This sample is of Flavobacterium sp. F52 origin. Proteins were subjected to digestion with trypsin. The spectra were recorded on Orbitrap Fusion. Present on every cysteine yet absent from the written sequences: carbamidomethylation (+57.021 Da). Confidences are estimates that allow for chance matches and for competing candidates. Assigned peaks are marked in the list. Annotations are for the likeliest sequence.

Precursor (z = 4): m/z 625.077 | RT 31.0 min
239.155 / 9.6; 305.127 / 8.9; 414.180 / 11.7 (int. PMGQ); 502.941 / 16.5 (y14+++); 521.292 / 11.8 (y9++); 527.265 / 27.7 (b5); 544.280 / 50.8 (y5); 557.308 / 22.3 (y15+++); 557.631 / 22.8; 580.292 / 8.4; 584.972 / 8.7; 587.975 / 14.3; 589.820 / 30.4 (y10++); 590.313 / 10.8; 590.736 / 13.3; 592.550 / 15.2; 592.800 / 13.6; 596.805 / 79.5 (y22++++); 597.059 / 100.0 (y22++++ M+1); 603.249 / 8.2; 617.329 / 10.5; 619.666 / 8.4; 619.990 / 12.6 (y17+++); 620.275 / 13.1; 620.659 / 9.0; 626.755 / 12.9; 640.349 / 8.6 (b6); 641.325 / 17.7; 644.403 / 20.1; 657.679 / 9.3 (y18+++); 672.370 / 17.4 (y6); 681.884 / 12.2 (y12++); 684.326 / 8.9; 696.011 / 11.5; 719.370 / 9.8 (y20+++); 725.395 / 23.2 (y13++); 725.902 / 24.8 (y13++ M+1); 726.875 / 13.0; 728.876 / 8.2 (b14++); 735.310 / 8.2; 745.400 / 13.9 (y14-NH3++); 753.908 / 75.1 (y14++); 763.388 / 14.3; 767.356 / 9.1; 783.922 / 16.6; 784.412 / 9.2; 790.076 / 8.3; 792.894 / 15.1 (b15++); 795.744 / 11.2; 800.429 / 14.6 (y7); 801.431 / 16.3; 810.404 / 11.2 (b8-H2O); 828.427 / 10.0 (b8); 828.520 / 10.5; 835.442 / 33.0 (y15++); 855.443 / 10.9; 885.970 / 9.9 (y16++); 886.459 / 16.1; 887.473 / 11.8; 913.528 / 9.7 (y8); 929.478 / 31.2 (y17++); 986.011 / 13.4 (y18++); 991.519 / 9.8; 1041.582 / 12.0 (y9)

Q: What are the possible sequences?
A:
1) IPMGQLSTYGSIAHQIQKPNASR (0.99)